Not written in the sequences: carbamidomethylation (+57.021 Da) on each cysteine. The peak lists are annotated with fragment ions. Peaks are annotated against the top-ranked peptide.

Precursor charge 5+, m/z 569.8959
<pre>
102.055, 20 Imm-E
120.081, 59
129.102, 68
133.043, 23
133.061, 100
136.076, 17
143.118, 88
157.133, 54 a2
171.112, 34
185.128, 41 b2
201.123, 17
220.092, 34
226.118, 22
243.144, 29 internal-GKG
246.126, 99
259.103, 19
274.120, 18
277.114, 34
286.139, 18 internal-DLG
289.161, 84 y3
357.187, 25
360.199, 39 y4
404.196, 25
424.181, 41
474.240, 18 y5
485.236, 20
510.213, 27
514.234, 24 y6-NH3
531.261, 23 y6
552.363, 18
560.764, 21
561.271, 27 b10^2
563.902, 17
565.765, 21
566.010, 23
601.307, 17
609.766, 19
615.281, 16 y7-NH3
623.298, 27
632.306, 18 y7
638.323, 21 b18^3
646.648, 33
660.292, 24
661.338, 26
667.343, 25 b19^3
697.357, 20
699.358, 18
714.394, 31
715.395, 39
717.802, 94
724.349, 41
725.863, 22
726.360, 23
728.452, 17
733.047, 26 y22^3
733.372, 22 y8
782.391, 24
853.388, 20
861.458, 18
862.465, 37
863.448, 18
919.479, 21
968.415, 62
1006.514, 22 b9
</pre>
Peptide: ALVVHELEDDLGKGGHELSLTTGNAGGR 90%
Modified residues: none
Molecular formula: C120H197N37O43
Monoisotopic mass: 2844.4366 Da
Explained intensity: 26%
Cleavages seen: 12 of 27
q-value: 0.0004
Precursor neutral mass: 2844.443 Da
Residues the ladder does not order: A1-L2, V3-E6, L7-D9, L11-L18, G26-R28

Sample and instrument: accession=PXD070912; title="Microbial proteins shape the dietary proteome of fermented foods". Proteins were subjected to digestion with trypsin. Run on Orbitrap Exploris 480, fragmented with HCD.